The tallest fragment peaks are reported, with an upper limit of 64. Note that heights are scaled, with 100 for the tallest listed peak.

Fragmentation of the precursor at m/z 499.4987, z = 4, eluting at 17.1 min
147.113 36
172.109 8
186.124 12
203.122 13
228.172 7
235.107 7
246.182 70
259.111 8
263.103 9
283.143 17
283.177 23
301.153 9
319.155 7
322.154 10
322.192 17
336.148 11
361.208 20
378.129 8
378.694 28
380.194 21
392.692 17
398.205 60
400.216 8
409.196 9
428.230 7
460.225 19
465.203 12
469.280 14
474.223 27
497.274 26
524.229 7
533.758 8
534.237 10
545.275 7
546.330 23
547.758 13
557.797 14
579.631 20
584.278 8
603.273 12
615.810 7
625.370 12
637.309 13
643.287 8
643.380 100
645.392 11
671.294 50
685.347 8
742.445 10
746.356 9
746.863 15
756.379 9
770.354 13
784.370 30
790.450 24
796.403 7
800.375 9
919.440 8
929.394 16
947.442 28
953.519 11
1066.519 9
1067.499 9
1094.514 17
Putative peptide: [Formyl]-MVFDDRHIYFPGKDVK
Posterior probability: 0.85
Also possible: something else (prob. 0.15)
Mods: formylation on the N-terminus; Formula: C92H135N23O25S; Calculated mass: 1993.9720 Da; Intensity explained: 48%; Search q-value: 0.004; Precursor neutral mass: 1993.966 Da; Order not fixed by the main ion series: M1-V2, D4-H7, G12-K13
Fragment matches:
y1 147.11
y2-H2O 228.17
y2 246.18
b2 259.11
internal PGK 283.18
internal GKD 301.15
y6++ 322.19
y3 361.21
internal FDD 378.13
y13++++ 398.21
internal DRH 409.20
b7++ 465.20
internal PGKDV 497.27
y5 546.33
y14+++ 579.63
b9++ 603.27
y6-H2O 625.37
y6 643.38
y7 790.45
b7 929.39
y8 953.52

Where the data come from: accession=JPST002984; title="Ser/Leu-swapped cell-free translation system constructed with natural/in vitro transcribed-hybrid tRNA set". The sample: organism: none (cell-free translation system, Escherichia coli components); material: cell-free translation products (peptides). Digested with trypsin. Setup: Q Exactive, HCD.